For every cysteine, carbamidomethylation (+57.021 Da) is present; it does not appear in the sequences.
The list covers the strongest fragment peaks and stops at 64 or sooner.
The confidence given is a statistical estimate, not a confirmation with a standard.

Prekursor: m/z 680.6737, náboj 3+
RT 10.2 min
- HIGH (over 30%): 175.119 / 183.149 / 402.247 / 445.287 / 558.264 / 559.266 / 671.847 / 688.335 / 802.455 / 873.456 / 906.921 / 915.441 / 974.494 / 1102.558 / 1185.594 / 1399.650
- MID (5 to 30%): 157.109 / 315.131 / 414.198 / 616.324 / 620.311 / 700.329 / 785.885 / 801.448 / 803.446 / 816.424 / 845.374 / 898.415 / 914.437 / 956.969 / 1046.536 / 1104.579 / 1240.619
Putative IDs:
* KVGADAVCHGATGKGNDQVR (prob. 99%)
Mods: only the fixed ones | Elemental formula: C82H138N30O29S | Error: +1.3 ppm | Explained intensity: 49% | Cleavages seen: 10 of 19 | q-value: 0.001 | Precursor neutral mass: 2038.999 Da
Peaks accounted for:
157.109: y1-H2O
175.119: y1
315.131: int. GADA
402.247: y3
620.311: y12(2+)
688.335: y6
700.329: y13(2+)
816.424: y7
873.456: y8
898.415: y18-NH3(2+)
906.921: y18(2+)
974.494: y9
1102.558: y11
1399.650: y13

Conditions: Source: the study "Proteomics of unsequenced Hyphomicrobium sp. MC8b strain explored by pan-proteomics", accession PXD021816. Source species: Hyphomicrobium sp. MC8b. Conditions of this sample: strain: MC8b; material: cells; medium: mineral minimal medium; time: exponential phase; genome: PRJEB40967. Enzyme: trypsin. Instrument: Q Exactive HF.